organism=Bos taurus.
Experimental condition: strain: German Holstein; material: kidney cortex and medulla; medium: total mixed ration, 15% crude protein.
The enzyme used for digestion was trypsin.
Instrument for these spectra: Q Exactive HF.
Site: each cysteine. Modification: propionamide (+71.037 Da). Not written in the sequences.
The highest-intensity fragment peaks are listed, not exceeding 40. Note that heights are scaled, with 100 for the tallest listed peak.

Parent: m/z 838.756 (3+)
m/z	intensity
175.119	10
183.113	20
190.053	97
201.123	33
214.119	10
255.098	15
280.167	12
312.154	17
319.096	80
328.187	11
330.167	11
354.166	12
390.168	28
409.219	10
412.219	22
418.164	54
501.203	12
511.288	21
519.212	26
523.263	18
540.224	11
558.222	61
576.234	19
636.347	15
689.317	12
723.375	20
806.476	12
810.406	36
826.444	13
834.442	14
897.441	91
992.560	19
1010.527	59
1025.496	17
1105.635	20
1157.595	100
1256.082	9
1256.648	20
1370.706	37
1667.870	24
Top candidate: (ac)-M(ox)EVTGLSAPTVNVFISSSLNSFR
Confidence: secure
Modified residues: acetylation on the N-terminus and oxidation on M1
Chemical formula: C110H176N28O37S
Calculated monoisotopic mass: 2513.2472 Da
Share of listed intensity explained: 87%
Bond coverage: 17 of 22
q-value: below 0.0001
Interpreted peaks: y1 (175.12), internal VT-18 (183.11), b1 (190.05), internal VT (201.12), internal VN (214.12), b2-64 (255.10), internal EVT-18 (312.15), b2 (319.10), internal EVT (330.17), b3-64 (354.17), a3 (390.17), y3 (409.22), internal PTVN (412.22), b3 (418.16), b4-18 (501.20), internal PTVNV (511.29), b4 (519.21), y4 (523.26), b5-18 (558.22), b5 (576.23), y5 (636.35), b6 (689.32), y6 (723.38), y7 (810.41), y15^2 (834.44), y8 (897.44), y9 (1010.53), y10 (1157.60), y12 (1370.71), y15 (1667.87)